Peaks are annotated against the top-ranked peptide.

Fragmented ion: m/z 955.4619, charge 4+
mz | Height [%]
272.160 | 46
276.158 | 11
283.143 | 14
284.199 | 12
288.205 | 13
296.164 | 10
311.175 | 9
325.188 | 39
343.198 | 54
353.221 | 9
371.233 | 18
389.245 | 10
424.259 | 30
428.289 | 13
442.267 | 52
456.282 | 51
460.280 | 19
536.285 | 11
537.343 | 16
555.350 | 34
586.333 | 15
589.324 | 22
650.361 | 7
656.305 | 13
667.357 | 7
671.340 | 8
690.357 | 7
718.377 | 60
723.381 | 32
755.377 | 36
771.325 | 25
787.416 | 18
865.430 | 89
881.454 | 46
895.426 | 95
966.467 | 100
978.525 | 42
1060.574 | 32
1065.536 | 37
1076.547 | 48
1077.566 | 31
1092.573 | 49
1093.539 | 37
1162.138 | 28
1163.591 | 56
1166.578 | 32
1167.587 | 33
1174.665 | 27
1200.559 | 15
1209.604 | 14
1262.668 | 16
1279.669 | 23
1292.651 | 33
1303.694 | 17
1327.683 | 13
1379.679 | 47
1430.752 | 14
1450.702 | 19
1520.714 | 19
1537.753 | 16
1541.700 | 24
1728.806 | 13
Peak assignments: 276.16 (y2 +EK) | 389.25 (y3 +L) | 460.28 (y4 +A) | 589.32 (y5 +E) | 718.38 (y6 +E) | 865.43 (y7 +F) | 978.53 (y8 +L) | 1092.57 (y9 +N) | 1163.59 (y10 +A) | 1292.65 (y11 +E) | 1379.68 (y12 +S) | 1450.70 (y13 +A) | 1537.75 (y14 +S) | 272.16 (b3 +AIS) | 343.20 (b4 +A) | 456.28 (b5 +L) | 555.35 (b6 +V) | 371.23 (y3-H2O) | 442.27 (y4-H2O) | 1520.71 (y14-NH3) | 325.19 (b4-H2O) | 537.34 (b6-H2O) | 428.29 (a5) | 283.14 (int PQG) | 284.20 (int ALV) | 311.18 (int GGPV) | 536.29 (int PQGGPV)
Possible identities:
1. AISALVPQGGPVLCRDEMEEWSASEANLFEEALEK - probable, 90%
Mods: none
Error: +0.2 ppm
Intensity explained: 48%
Bonds covered: 17 of 34
Neutral mass: 3817.818 Da

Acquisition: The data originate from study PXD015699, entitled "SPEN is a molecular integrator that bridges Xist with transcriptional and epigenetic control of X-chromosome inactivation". The sample derives from Mus musculus. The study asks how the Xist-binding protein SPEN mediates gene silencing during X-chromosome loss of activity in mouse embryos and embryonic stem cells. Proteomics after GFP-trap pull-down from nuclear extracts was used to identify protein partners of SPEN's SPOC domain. The sample: material: nuclear extract; extract: GFP-trap immunoprecipitate. For digestion, trypsin was used. Instrument = Q Exactive HF-X; fragmentation = HCD.